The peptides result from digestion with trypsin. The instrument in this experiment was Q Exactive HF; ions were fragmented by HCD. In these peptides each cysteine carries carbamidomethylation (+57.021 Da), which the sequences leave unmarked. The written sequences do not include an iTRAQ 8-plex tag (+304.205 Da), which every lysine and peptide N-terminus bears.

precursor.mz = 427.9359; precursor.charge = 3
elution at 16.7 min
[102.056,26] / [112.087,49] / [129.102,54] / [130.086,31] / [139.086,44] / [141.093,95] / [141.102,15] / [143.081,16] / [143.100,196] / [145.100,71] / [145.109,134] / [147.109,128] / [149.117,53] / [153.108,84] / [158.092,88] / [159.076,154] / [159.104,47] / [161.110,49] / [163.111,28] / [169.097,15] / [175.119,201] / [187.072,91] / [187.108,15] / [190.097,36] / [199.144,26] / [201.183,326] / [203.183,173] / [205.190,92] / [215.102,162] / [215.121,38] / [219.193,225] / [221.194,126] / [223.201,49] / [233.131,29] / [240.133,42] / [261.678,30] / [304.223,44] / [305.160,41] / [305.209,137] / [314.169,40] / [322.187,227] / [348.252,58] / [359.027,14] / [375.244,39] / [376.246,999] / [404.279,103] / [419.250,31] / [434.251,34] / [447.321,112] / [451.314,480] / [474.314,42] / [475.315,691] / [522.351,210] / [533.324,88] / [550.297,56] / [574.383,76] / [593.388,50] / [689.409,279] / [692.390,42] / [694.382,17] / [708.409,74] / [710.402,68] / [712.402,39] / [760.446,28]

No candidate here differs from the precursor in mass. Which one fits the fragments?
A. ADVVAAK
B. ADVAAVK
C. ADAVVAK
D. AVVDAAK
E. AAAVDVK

D, peptide AVVDAAK. Matched b and y ion counts: 7 for A, 2 for B, 5 for C, 10 for D and 2 for E.

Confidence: very high, 99%
Ion assignments:
b1 376.246
b2 475.315
y1 451.314
b4 689.409
y2 522.351
VD internal 215.102
DA-CO internal 159.076
whole tag 305.209
a2 447.321
DA internal 187.072
b3 574.383
y4 708.409
a1 348.252
y3 593.388
VVD internal 314.169
y2++ 261.678
b5 760.446
VV internal 199.144
AA internal 143.081
VD-CO internal 187.108